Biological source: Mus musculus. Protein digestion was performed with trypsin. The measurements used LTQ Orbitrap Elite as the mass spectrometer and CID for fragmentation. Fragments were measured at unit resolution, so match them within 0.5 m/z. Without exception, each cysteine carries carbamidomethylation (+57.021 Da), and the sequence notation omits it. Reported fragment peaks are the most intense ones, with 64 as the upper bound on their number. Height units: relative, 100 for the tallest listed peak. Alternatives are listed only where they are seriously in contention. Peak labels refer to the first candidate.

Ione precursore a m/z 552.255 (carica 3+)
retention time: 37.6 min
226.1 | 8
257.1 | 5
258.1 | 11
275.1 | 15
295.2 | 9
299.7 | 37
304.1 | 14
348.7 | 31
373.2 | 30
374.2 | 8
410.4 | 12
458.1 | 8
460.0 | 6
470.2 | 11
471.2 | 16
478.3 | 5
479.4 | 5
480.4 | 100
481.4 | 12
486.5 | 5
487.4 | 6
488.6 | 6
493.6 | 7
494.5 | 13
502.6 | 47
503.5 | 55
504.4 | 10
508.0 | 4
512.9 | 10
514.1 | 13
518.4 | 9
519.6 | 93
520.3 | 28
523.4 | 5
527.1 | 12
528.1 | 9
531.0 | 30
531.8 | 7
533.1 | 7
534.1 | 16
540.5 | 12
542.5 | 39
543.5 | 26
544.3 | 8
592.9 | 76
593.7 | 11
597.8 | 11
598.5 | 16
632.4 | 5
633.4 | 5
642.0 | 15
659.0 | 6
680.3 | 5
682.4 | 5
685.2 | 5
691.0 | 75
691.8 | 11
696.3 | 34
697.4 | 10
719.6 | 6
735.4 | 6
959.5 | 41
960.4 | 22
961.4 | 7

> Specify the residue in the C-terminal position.
It is lysine (K).

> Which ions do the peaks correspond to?
275.1 [y2 +QK], 959.5 [y8], 480.4 [y8(2+)], 592.9 [y10(2+) +PK], 304.1 [b2 +RM[+15.9949]], 696.3 [b5 +S[+79.9663]PK], 518.4 [b8(2+) +PEL], 633.4 [b10(2+) +TE], 691.0 [b11(2+) +D], 257.1 [y2-H2O], 258.1 [y2-NH3], 470.2 [b4-H3PO4], 299.7 [b5-H3PO4(2+)], 642.0 [b11-H3PO4(2+)], 373.2 [b3-H3PO4 or y3-NH3], 471.2 [b3 or y8-H2O(2+)], 519.6 [precursor-H3PO4(3+)], 697.4 [b5 iso1], 960.4 [y8 iso1]

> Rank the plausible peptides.
1. RM[+15.9949]S[+79.9663]PKPELTEDQK: 99%